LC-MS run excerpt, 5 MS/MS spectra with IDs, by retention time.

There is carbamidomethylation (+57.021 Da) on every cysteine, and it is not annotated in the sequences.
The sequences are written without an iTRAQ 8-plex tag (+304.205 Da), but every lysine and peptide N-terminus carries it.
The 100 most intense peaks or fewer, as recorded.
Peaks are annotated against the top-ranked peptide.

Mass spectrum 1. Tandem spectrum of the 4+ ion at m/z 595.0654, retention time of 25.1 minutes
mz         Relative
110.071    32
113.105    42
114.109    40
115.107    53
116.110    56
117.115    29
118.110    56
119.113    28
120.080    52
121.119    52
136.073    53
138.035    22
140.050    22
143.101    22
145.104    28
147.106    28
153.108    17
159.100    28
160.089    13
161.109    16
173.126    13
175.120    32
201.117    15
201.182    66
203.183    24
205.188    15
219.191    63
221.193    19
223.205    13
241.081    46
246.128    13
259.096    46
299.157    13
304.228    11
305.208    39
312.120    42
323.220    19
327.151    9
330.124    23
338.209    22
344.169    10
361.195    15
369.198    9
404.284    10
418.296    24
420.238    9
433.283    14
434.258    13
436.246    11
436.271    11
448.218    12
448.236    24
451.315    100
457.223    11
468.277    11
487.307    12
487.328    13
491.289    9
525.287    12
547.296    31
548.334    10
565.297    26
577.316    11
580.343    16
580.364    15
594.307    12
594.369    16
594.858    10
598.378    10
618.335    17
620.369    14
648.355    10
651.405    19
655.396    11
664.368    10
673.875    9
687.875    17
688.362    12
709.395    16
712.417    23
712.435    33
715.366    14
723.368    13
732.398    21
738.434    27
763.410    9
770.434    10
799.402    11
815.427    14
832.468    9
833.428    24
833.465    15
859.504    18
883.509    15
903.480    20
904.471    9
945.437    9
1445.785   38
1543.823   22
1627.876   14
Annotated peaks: y1 +R at 175.120, y2 +W at 361.195, y3 +S at 448.236, y4 +V at 547.296, y5 +A at 618.335, y7 +TN at 833.428, b1 +M at 436.246, b2 +E at 565.297, b3 +V at 664.368, b6²⁺ +TQR at 525.287, b9²⁺ +PPM at 687.875, b10 +A at 1445.785, b10²⁺ at 723.368, y2-NH3 at 344.169, y6-NH3 at 715.366, y7-H2O at 815.427, b12-H2O at 1627.876, tag reporter at 113.105, tag reporter at 114.109, tag reporter at 115.107, tag reporter at 116.110, tag reporter at 117.115, tag reporter at 118.110, tag reporter at 119.113, tag reporter at 121.119
Putative peptide: MEVTQRPPMAVTNAVSWR (very strong)
Molecular formula: C96[13C]7H169N30[15N]O29S2; Bond coverage: 12 of 17; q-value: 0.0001

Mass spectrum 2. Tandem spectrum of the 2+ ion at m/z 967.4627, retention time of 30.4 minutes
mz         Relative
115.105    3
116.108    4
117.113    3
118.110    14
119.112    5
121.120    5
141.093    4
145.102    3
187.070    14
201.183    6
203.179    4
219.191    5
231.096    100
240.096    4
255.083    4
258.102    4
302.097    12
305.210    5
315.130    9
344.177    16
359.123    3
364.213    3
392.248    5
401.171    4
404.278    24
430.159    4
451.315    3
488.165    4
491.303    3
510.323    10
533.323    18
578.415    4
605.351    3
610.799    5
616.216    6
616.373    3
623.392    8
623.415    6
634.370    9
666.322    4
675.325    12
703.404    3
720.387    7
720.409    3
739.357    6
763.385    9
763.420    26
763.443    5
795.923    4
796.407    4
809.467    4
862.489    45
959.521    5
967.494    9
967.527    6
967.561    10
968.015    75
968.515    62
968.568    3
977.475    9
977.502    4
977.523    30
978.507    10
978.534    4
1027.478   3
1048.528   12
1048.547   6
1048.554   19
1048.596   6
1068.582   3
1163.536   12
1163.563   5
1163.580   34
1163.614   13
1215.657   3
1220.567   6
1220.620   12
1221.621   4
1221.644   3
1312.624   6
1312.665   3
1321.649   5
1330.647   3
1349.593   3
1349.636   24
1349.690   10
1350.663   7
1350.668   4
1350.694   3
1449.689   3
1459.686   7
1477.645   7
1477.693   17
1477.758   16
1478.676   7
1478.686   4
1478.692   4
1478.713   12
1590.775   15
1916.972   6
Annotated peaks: y2 +PD at 231.096, y3 +L at 344.177, b1 +V at 404.278, b2 +E at 533.323, b3 +T at 634.370, b4 +E at 763.420, b5 +V at 862.489, b6 +D at 977.502, b7 +A at 1048.547, b8 +D at 1163.580, b10 +GE at 1349.636, b11 +Q at 1477.693, b12 +I at 1590.775, b11-H2O at 1459.686, a10 at 1321.649, int. DA at 187.070, int. DAD at 302.097, int. GEQ at 315.130, int. DGEQ at 430.159, whole tag at 305.210, tag reporter at 115.105, tag reporter at 116.108, tag reporter at 117.113, tag reporter at 118.110, tag reporter at 119.112, tag reporter at 121.120, b11 isotope at 1478.686
Putative peptide: VETEVDADGEQILPD (very strong)
Molecular formula: C75[13C]7H132N19[15N]O33; Bond coverage: 12 of 14; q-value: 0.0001; Source protein: T-complex protein 1 subunit gamma (Ahy_B09g097473, A0A444XPS3)

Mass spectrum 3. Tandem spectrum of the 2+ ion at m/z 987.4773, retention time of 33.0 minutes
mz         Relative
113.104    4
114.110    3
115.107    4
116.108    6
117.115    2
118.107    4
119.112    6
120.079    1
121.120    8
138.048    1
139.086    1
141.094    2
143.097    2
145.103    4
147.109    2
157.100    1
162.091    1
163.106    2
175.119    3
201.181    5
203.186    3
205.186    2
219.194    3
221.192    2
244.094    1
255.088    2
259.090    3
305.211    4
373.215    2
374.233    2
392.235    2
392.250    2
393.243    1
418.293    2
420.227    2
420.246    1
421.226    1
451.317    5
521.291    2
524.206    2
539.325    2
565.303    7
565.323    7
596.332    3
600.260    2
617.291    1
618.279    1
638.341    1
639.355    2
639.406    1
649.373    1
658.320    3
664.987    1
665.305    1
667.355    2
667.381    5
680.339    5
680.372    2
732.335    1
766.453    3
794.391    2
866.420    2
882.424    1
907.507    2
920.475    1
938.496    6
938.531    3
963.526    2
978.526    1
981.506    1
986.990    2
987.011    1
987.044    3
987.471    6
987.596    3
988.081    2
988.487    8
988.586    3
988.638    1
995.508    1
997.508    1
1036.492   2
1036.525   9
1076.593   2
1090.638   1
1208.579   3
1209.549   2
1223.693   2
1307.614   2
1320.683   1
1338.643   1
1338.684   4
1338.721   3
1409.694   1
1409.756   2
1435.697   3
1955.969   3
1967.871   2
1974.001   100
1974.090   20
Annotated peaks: y1 +R at 175.119, y5 at 565.303, y6 +D at 680.339, y8 +AD at 866.420, y10 +GL at 1036.492, y12 +GD at 1208.579, y13 +V at 1307.614, y15 +GA at 1435.697, b1 +S at 392.250, b2 +F at 539.325, b3 +G at 596.332, b4 +A at 667.381, b5 +V at 766.453, b7 +GD at 938.496, b8 +G at 995.508, b12 at 1409.694, b4-H2O at 649.373, b7-H2O at 920.475, prec at 1974.001, tag reporter at 113.104, tag reporter at 114.110, tag reporter at 115.107, tag reporter at 116.108, tag reporter at 117.115, tag reporter at 118.107, tag reporter at 119.112, tag reporter at 121.120
Putative peptide: SFGAVGDGLADDTAAFR (strong)
Molecular formula: C79[13C]7H132N23[15N]O29; Bond coverage: 11 of 16; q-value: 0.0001; Source protein: Polygalacturonase (Ahy_A03g010368, A0A445DLY4)

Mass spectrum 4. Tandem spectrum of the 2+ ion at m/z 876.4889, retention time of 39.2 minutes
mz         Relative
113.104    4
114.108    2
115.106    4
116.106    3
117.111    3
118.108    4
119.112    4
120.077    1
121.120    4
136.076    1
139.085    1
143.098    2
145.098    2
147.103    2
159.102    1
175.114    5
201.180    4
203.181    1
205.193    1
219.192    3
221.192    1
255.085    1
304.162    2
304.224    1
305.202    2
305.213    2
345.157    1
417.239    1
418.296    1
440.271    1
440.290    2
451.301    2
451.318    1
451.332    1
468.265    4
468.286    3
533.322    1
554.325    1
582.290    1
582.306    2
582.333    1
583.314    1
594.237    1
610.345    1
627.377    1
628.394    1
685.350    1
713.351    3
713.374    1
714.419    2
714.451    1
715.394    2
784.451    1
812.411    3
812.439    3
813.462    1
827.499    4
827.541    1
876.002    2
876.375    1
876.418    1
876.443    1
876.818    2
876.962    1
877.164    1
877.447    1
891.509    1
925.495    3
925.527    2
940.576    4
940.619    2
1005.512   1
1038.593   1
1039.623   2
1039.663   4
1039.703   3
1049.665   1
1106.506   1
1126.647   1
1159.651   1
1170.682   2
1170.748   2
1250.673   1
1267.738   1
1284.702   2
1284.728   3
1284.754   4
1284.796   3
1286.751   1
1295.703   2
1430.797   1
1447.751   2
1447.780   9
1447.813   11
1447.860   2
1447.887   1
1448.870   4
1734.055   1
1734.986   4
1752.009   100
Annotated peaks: y2 +ER at 304.162, y3 +L at 417.239, y5 +PI at 627.377, y6 +S at 714.419, y7 +I at 827.499, y8 +I at 940.576, y9 +V at 1039.663, y10 +M at 1170.682, y11 +N at 1284.728, b3 +YNM at 713.351, b4 +V at 812.439, b5 +I at 925.527, b6 +I at 1038.593, b10 at 1448.870, y5-NH3 at 610.345, a1 at 440.290, a2 at 554.325, prec at 1752.009, immonium Y at 136.076, whole tag at 305.213, tag reporter at 113.104, tag reporter at 114.108, tag reporter at 115.106, tag reporter at 116.106, tag reporter at 117.111, tag reporter at 118.108, tag reporter at 119.112, tag reporter at 121.120
Putative peptide: YNMVIISPILER (strong)
Molecular formula: C73[13C]7H134N19[15N]O21S; Bond coverage: 9 of 11; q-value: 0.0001

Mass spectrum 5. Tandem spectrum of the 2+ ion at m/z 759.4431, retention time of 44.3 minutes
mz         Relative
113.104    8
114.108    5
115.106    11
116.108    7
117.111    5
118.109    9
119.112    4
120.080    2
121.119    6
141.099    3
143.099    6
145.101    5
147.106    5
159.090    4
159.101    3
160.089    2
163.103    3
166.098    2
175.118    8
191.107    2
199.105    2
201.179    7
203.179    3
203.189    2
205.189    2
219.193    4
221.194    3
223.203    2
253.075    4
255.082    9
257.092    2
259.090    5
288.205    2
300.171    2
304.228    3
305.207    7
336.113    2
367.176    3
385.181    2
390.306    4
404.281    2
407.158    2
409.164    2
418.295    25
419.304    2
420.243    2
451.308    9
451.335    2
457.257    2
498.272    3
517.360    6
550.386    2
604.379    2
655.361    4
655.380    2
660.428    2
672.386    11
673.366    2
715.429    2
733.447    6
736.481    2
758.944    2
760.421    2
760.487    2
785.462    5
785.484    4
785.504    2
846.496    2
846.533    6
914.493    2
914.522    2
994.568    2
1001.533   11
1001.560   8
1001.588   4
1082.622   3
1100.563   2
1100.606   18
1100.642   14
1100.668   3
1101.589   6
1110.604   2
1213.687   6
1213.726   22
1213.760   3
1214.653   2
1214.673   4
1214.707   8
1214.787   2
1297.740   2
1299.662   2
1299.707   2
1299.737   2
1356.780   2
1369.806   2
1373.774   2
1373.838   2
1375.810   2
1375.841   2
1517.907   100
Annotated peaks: y1 +R at 175.118, y2 +I at 288.205, y5 +PTW at 672.386, y6 +I at 785.462, y7 +E at 914.522, y8 +S at 1001.533, y9 +V at 1100.606, b1 +I at 418.295, b2 +V at 517.360, b4 +SE at 733.447, b5 +I at 846.533, y3-NH3 at 457.257, y5-NH3 at 655.361, y9-H2O at 1082.622, b4-H2O at 715.429, a1 at 390.306, prec at 1517.907, int. IPTW at 498.272, immonium W at 159.090, tag reporter at 113.104, tag reporter at 114.108, tag reporter at 115.106, tag reporter at 116.108, tag reporter at 117.111, tag reporter at 118.109, tag reporter at 119.112, tag reporter at 121.119
Putative peptide: IVSEIPTWIR (very strong)
Molecular formula: C64[13C]7H116N17[15N]O18; Bond coverage: 7 of 9; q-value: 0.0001

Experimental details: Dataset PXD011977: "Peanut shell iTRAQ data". The sample derives from Arachis hypogaea. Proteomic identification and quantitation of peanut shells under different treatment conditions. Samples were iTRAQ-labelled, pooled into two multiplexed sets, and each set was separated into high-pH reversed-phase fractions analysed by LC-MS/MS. Protein digestion was performed with trypsin. The instrument used was TripleTOF 5600.